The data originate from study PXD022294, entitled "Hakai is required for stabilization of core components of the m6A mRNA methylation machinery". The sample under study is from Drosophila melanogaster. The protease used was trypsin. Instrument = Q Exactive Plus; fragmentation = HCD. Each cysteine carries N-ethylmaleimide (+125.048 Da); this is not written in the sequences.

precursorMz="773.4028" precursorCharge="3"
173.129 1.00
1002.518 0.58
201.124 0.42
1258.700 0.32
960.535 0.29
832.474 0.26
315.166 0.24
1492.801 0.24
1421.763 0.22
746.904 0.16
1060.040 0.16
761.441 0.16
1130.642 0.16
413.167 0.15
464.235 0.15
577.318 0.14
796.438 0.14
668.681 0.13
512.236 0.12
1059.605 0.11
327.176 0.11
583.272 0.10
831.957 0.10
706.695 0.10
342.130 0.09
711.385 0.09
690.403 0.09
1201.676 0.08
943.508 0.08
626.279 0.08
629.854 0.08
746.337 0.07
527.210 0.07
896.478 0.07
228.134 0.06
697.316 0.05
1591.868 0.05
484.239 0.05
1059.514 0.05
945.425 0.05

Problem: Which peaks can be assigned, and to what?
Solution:
173.13 → a2
201.12 → b2
228.13 → int. IN
315.17 → b3
327.18 → y3
342.13 → int. PDE
413.17 → int. PDEA
464.24 → y4
512.24 → int. PDEAV
577.32 → y5
583.27 → int. PDEAVA
629.85 → y13^2
668.68 → y20^3
690.40 → y6
706.70 → y21^3
711.39 → y14^2
746.90 → y15^2
761.44 → y7
796.44 → y16^2
831.96 → y17^2
832.47 → y8
896.48 → y18^2
943.51 → y9-NH3
960.54 → y9
1002.52 → y20^2
1059.61 → y10
1130.64 → y11
1201.68 → y12
1258.70 → y13
1421.76 → y14
1492.80 → y15
1591.87 → y16

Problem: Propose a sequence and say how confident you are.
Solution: SINPDEAVAYGAAVQAAILHGDK(+8)
Conf.: confident, 99%